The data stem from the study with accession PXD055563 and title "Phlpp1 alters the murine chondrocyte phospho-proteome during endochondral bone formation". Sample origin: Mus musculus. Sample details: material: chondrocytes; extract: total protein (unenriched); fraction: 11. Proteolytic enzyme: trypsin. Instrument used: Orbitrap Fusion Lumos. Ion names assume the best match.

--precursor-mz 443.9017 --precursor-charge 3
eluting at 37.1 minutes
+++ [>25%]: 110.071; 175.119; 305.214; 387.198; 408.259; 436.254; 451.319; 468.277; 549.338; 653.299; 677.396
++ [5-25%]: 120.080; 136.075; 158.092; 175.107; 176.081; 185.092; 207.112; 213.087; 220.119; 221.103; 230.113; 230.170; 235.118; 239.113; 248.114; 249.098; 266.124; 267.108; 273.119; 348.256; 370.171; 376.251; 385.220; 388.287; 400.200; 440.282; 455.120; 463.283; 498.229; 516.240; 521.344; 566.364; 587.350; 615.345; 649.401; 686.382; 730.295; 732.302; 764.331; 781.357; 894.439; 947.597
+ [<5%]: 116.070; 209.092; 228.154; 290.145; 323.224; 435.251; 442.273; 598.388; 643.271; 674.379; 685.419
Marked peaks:
| m/z | ion |
|---|---|
| 175.119 | y1+ |
| 290.145 | y2+ |
| 387.198 | y3+ |
| 516.240 | y4+ |
| 653.299 | y5+ |
| 781.357 | y6+ |
| 894.439 | y7+ |
| 436.254 | b1+ |
| 549.338 | b2+ |
| 677.396 | b3+ |
| 158.092 | y1-NH3+ |
| 273.119 | y2-NH3+ |
| 370.171 | y3-NH3+ |
| 498.229 | y4-H2O+ |
| 764.331 | y6-NH3+ |
| 408.259 | a1+ |
| 521.344 | a2+ |
| 649.401 | a3+ |
| 185.092 | internal-PD-CO |
| 213.087 | internal-PD |
| 239.113 | internal-HE-CO |
| 249.098 | internal-HE-H2O |
| 266.124 | internal-QH |
| 267.108 | internal-HE |
| 110.071 | Imm-H |
| 305.214 | intact tag |
Matches:
1. (+304.21)-MLQHEPDR: firm
PTMs: a TMTpro tag on the N-terminus; Chemical formula: C50[13C]7H93N15[15N]2O17S; Mass error: +0.1 ppm; Backbone bonds with an ion: 7 of 7; Neutral mass: 1328.683 Da